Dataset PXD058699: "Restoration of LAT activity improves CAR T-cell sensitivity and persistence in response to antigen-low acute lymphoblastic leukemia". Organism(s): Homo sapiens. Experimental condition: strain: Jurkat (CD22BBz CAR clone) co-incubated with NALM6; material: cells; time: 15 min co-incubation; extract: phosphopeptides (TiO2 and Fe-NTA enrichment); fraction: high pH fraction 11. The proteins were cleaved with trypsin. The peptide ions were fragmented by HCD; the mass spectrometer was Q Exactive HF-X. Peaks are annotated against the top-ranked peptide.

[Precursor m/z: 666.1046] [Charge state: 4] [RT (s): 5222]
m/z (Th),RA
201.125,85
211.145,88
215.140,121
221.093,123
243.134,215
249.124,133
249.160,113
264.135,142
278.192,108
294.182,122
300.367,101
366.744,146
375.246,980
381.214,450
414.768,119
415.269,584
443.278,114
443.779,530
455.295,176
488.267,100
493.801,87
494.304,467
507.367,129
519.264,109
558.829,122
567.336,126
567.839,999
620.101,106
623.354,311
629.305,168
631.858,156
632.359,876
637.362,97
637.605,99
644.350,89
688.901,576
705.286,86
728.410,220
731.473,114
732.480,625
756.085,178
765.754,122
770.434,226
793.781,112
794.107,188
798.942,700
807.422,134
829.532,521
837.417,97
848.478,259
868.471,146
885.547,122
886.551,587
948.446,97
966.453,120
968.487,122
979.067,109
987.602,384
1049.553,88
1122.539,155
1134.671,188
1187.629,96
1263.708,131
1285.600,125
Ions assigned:
y2 +PR(+6) 278.192
y3 +P 375.246
y4 +K(+4) 507.367
y6 +PQ 732.480
y6²⁺ 366.744
y7 +P 829.532
y7²⁺ 415.269
y8 +G 886.551
y8²⁺ 443.779
y9 +T 987.602
y9²⁺ 494.304
y10 +F 1134.671
y10²⁺ 567.839
y11 +E 1263.708
y11²⁺ 632.359
y12²⁺ +L 688.901
y13²⁺ +Y 770.434
y14²⁺ +G 798.942
y15²⁺ +V 848.478
y17²⁺ +K(+4)E 979.067
y19³⁺ +PE 728.410
b6 705.286
b7 +K(+4) 837.417
b8 +E 966.453
b10 +VG 1122.539
b11 +Y 1285.600
y10-H2O²⁺ 558.829
y11-H2O²⁺ 623.354
b4-H3PO4 381.214
b8-H3PO4 868.471
b8-H2O 948.446
b11-H3PO4 1187.629
int(PL) 211.145
int(LT) 215.140
int(GY) 221.093
int(LE) 243.134
int(FT) 249.124
int(PPQK(+4)) 455.295
int(PEK(+4)E) 488.267
Leading candidate: S(ph)PLTPEK(+4)EVGYLEFTGPPQK(+4)PPR(+6)
Estimated confidence: leaning
Close rivals: SPLT(ph)PEK(+4)EVGYLEFTGPPQK(+4)PPR(+6) (doubtful)
Protein's organism: Homo sapiens | Measured neutral mass: 2660.389 Da